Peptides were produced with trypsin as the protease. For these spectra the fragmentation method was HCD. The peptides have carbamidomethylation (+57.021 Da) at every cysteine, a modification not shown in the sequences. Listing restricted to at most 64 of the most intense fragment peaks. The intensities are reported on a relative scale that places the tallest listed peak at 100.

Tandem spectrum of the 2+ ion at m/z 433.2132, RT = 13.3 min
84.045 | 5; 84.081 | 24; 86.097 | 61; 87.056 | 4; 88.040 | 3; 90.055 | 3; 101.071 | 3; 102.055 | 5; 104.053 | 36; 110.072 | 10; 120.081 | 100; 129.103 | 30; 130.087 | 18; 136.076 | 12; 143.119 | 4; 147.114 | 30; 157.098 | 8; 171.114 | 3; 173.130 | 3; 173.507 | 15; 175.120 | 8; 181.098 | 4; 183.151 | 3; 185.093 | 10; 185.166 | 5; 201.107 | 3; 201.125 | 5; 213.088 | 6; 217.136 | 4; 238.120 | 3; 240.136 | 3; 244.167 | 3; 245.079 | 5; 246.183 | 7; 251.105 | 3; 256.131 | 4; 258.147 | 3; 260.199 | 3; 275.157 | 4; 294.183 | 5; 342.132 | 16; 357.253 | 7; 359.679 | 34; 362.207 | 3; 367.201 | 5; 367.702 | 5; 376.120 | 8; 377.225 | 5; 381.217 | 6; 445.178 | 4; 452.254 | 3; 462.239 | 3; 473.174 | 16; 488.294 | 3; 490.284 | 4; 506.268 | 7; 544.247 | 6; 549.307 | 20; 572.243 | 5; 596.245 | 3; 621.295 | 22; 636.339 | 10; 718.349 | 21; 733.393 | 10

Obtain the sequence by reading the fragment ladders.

The neutral mass calculated from the precursor m/z 433.2132 and charge 2+ is 864.412 Da.

Reading from the C-terminal end, the y series starts at water plus a proton (19.018):
y1 147.114: +128.096 = K
y2 246.183: +99.069 = V
y3 377.225: +131.042 = M
y4 506.268: +129.043 = E
y5 621.295: +115.027 = D
y6 718.349: +97.054 = P
Intact peptide (MH+) less the final y ion: 147.07 = F

The matching peptide is FPDEMVK; 864.405 Da is its calculated mass.

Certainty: 0.99
Identified fragments:
  84.045 imm E-H2O
  84.081 imm K-NH3
  88.040 imm D
  102.055 imm E
  104.053 imm M
  120.081 imm F
  129.103 y1-H2O
  130.087 y1-NH3
  147.114 y1
  185.093 PD-CO internal
  213.088 PD internal
  217.136 a2
  245.079 DE internal
  246.183 y2
  342.132 PDE internal
  359.679 y6 2+
  376.120 DEM internal
  377.225 y3
  473.174 PDEM internal
  506.268 y4
  572.243 PDEMV internal
  621.295 y5
  718.349 y6